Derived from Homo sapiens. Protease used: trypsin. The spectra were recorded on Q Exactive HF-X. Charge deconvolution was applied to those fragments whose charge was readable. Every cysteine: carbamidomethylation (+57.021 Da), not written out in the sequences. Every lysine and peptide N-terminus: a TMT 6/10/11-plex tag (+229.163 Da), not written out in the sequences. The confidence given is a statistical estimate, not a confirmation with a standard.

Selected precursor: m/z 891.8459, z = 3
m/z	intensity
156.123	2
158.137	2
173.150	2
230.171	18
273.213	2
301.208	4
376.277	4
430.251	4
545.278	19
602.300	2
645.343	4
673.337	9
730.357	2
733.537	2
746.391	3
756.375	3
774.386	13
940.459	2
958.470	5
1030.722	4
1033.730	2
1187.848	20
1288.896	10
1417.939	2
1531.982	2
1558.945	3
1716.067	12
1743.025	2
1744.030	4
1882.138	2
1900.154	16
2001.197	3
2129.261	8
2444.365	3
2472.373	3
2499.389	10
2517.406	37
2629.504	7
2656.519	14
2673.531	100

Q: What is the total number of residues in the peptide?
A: Number of residues: 17.

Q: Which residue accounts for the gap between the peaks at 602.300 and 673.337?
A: Delta = 71.037; match: alanine (A) (residue mass 71.037).

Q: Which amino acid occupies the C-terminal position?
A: Lysine [K].

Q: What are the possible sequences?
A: AEDGATPSPSNETPKKK (0.99)

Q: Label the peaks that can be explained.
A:
376.277 y1
733.537 y2
1187.848 y4
1288.896 y5
1417.939 y6
1531.982 y7
1716.067 y9
1900.154 y11
2001.197 y12
2129.261 y14
301.208 b1
430.251 b2
545.278 b3
602.300 b4
673.337 b5
774.386 b6
958.470 b8
1882.138 y11-H2O
756.375 b6-H2O
940.459 b8-H2O
273.213 a1
645.343 a5
746.391 a6
2673.531 prec
230.171 tag ion

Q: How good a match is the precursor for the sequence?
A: The error is +0.1 ppm relative to the theoretical m/z of 891.8458.

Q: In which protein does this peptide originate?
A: Myristoylated alanine-rich C-kinase substrate (MARCKS, P29966), residues 138 to 154.

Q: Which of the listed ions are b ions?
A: b1, b2, b3, b4, b5, b6 and b8.